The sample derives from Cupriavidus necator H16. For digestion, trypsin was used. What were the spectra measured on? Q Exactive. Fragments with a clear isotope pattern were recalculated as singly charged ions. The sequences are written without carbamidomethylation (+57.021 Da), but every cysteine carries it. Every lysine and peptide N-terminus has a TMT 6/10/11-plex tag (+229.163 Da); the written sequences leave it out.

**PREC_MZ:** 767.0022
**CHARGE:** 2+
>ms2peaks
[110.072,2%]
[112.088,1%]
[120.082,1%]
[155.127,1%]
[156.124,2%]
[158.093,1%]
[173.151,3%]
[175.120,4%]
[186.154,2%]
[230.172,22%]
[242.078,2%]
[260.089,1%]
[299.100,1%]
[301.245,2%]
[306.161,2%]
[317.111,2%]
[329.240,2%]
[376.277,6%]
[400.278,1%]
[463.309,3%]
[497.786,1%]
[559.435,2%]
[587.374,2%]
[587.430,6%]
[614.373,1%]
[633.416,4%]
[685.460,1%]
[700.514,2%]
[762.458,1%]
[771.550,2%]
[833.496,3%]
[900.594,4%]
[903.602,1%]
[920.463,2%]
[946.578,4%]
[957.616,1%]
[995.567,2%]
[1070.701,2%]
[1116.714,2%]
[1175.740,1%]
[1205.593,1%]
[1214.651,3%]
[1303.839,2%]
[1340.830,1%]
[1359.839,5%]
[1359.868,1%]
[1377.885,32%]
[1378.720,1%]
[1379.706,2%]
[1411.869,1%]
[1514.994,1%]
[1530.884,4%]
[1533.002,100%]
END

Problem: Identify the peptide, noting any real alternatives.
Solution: KIAEGLSK [0.99]

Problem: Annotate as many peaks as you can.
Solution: 230.172 is tag ion, 376.277 is y(1), 463.309 is y(2), 559.435 is a(1), 587.430 is b(1), 633.416 is y(4), 700.514 is b(2), 762.458 is y(5), 771.550 is b(3), 833.496 is y(6), 900.594 is b(4), 946.578 is y(7), 957.616 is b(5), 1070.701 is b(6), 1533.002 is precursor

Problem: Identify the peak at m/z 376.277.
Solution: The ion at m/z 376.277 is y(1), corresponding to the last residue (K), charge 1+.

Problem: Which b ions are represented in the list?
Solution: b1, b2, b3, b4, b5 and b6.

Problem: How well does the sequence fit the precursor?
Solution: Calculated m/z 767.0026 implies an error of -0.5 ppm.